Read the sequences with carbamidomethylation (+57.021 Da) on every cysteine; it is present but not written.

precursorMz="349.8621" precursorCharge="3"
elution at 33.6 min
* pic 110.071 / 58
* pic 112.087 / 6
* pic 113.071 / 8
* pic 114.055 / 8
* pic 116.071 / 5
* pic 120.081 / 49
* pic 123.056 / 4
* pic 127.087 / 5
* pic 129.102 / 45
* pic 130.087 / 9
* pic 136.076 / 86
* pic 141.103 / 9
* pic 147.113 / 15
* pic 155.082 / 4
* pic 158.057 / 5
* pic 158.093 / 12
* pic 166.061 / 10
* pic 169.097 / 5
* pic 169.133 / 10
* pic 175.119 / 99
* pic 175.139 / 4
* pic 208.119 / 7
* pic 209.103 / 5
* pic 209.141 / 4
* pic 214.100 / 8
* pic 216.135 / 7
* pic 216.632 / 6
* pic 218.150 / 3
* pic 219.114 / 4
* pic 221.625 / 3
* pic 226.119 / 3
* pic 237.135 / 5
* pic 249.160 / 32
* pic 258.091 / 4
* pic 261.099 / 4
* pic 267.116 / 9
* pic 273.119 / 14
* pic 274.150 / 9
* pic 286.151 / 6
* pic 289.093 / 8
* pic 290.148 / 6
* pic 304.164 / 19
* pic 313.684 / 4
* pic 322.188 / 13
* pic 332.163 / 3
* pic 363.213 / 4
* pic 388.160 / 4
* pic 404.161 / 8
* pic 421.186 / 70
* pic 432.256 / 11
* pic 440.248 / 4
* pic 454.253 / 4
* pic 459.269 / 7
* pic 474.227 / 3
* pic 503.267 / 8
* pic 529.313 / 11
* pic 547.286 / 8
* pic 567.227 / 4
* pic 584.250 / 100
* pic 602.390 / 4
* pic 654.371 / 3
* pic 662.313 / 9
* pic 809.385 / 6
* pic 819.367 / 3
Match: APGPASLHAAR
Match confidence: 0.99
Modified residues: none
Formula: C45H74N16O13
Error: +2.2 ppm
Share of listed intensity explained: 24%
Bond coverage: 5 of 10
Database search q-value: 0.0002
Observed mass: 1046.564 Da
Residues whose order the peaks leave open: A1-P2, P4-A5, S6-L7, H8-A10
Fragment assignments: 175.12 (y1 +R) | 454.25 (y4 +HAA) | 654.37 (y6 +SL) | 440.25 (y9++ +GPA) | 169.10 (b2 +AP) | 226.12 (b3 +G) | 158.09 (y1-NH3) | 219.11 (y4-NH3++) | 141.10 (a2) | 322.19 (LHA internal) | 110.07 (immonium H) | 112.09 (immonium R-NH3)

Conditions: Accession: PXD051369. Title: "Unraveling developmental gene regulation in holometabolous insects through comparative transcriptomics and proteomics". The sample was sourced from Bombyx mori. Sample details: material: whole animal; time: egg, freshly laid (white); stage: egg. Peptides were produced with trypsin as the protease. Setup: Orbitrap Exploris 480, HCD.